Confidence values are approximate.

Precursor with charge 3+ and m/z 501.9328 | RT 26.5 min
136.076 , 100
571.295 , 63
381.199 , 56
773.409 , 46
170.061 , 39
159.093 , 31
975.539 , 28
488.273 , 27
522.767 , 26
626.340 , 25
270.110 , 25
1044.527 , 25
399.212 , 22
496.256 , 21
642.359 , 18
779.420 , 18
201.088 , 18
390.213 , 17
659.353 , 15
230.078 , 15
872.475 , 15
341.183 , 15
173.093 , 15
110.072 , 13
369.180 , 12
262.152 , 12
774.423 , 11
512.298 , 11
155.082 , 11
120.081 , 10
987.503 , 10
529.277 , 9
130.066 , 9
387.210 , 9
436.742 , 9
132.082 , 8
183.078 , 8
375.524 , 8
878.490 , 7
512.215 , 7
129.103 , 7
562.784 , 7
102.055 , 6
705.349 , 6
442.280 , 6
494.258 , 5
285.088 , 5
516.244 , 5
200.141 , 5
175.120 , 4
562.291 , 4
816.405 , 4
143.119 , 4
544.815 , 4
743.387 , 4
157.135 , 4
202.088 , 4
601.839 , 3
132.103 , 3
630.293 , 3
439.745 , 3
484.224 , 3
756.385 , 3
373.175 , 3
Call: WDNLPVHLRPEAG, probability 99%
Calculated mass: 1502.7630 Da
Mass error: +9.0 ppm
Share of listed intensity explained: 25%
Measured neutral mass: 1502.777 Da
Termini: one end was not made by the enzyme
Residues whose order the peaks leave open: P10-G13
Annotation: 102.055 [immonium E], 110.072 [immonium H], 159.093 [immonium W], 373.175 [y(4)], 390.213 [y(7)^2], 439.745 [y(8)^2], 488.273 [y(9)^2], 496.256 [p-NH3^3], 512.215 [b(4)-NH3], 529.277 [y(5)], 544.815 [y(10)^2], 601.839 [y(11)^2], 642.359 [y(6)], 659.353 [y(12)^2], 779.420 [y(7)], 878.490 [y(8)], 975.539 [y(9)]

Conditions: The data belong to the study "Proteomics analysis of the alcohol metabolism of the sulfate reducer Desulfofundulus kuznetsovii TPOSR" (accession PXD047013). Species of origin: Desulfofundulus sp. TPOSR. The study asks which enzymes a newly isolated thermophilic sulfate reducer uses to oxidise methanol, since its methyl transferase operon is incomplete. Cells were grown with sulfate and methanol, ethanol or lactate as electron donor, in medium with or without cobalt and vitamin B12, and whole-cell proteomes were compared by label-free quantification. Conditions of this sample: strain: TPOSR (DSM 110707); genome: GCF_011393055.1; material: cells; treatment: methanol (20 mM) as electron donor; time: mid-exponential phase. enzyme=trypsin. The spectra come from Orbitrap Exploris 480, and fragmentation was by HCD.